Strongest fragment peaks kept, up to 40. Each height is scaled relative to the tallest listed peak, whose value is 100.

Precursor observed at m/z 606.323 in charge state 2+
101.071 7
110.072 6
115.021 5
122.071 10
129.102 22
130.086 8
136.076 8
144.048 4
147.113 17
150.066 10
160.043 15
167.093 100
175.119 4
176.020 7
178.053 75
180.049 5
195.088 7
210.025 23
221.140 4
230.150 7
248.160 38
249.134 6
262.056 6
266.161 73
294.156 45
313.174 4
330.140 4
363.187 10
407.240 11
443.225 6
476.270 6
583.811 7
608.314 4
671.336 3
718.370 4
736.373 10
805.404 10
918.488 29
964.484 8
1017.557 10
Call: H(cam)VISNQLDTK (confidence 45%); else (cam)-HVISNQLDTK (confidence 40%)
These differ only in where the modification sits.
Precursor neutral mass: 1210.631 Da
Ions assigned, assuming the first:
101.071	Q immonium
110.072	H immonium
129.102	y(1)-H2O
130.086	y(1)-NH3
147.113	y(1)
167.093	a(1)
230.150	y(2)-H2O
248.160	y(2)
266.161	a(2)
294.156	b(2)
330.140	internal-SNQ
363.187	y(3)
407.240	b(3)
443.225	internal-ISNQ
476.270	y(4)
608.314	b(5)
718.370	y(6)
736.373	b(6)
805.404	y(7)
918.488	y(8)
964.484	b(8)
1017.557	y(9)

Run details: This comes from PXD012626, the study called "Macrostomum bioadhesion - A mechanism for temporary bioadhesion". This sample is of Macrostomum lignano origin. Sample details: strain: DV1; material: adhesive footprints. Proteins were cut into peptides with trypsin. How were the spectra acquired? On Q Exactive, using HCD.